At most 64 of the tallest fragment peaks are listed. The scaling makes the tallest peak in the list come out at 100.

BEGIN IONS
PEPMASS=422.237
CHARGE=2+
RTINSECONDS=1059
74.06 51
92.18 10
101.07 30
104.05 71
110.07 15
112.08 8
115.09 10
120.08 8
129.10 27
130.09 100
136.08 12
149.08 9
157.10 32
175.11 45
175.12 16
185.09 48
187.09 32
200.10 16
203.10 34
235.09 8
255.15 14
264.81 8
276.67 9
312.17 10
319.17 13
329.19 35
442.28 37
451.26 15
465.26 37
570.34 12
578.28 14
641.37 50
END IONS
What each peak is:
- 74.06: a(1)
- 641.37: y(6)
- 185.09: b(2)-H2O
- 175.11: a(2)
- 442.28: y(4)
- 329.19: y(3)
- 203.10: b(2)
- 101.07: immonium Q
- 175.12: y(1)
- 200.10: int AQ
- 255.15: y(2)-NH3
- 570.34: y(5)
- 312.17: y(3)-NH3
Match: TTAQLGPR - 99%
Mods: none
Intensity explained: 48%
Backbone bonds with an ion: 5 of 7
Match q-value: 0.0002
Protein's organism: Homo sapiens
Observed mass: 842.459 Da
Residues whose order the peaks leave open: G6-P7

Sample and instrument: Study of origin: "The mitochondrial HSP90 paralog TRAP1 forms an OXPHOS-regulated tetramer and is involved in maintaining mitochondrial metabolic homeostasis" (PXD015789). Sample from Homo sapiens. Recorded for this sample: strain: HEK293T; material: mitochondrial lysate pull-down; treatment: bait: TRAP1 E115A/R402A (low ATPase). Cleavage enzyme: trypsin. Peptides were fragmented with HCD and the spectra were recorded on Q Exactive.